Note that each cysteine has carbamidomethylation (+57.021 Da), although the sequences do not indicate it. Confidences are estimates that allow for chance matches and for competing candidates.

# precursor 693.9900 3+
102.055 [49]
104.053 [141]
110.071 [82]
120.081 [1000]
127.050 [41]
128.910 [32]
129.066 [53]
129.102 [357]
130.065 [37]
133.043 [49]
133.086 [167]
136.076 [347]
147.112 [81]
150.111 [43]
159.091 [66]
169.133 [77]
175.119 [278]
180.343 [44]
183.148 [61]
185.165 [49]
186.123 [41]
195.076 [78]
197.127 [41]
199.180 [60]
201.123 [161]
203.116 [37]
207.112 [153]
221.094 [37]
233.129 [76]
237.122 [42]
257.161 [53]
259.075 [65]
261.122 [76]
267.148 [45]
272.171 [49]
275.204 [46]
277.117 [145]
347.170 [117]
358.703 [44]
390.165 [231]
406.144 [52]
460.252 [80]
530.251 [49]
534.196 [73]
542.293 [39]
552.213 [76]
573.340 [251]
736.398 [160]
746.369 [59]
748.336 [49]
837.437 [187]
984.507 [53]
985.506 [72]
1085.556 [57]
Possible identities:
1) QM[Oxidation]FEPVSCTFTYLLGDR 99%
Modifications: oxidation on M2; Elemental formula: C92H138N22O29S2; Calculated monoisotopic mass: 2078.9441 Da; Backbone bonds with an ion: 10 of 16; Source protein: Persulfide dioxygenase ETHE1, mitochondrial (ETHE1, O95571); Species: Homo sapiens; Precursor neutral mass: 2078.948 Da; Order not shown by the fragments: Q1-E4, P5-V6, S7-C8, G15-D16
Labelled peaks:
102.055 [49] immonium E
104.053 [141] immonium M
110.071 [82] ?
120.081 [1000] immonium F
127.050 [41] ?
128.910 [32] ?
129.066 [53] ?
129.102 [357] ?
130.065 [37] ?
133.043 [49] immonium C(cam)
133.086 [167] ?
136.076 [347] immonium Y
147.112 [81] ?
150.111 [43] ?
159.091 [66] ?
169.133 [77] internal PV-CO
175.119 [278] y1
180.343 [44] ?
183.148 [61] ?
185.165 [49] ?
186.123 [41] ?
195.076 [78] ?
197.127 [41] internal PV
199.180 [60] ?
201.123 [161] ?
203.116 [37] ?
207.112 [153] ?
221.094 [37] ?
233.129 [76] ?
237.122 [42] ?
257.161 [53] ?
259.075 [65] b2-NH3
261.122 [76] ?
267.148 [45] ?
272.171 [49] ?
275.204 [46] ?
277.117 [145] internal FE
347.170 [117] y3
358.703 [44] ?
390.165 [231] ?
406.144 [52] b3-NH3
460.252 [80] y4
530.251 [49] ?
534.196 [73] b4-H2O
542.293 [39] ?
552.213 [76] b4
573.340 [251] y5
736.398 [160] y6
746.369 [59] ?
748.336 [49] b6
837.437 [187] y7
984.507 [53] y8
985.506 [72] ?
1085.556 [57] y9

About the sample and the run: The sample was sourced from Homo sapiens. The sample: material: peripheral blood mononuclear cells; treatment: untreated control; extract: cytoplasmic proteins; method: LC-MS/MS, Q Exactive. Proteolysis: trypsin. Fragmented by HCD.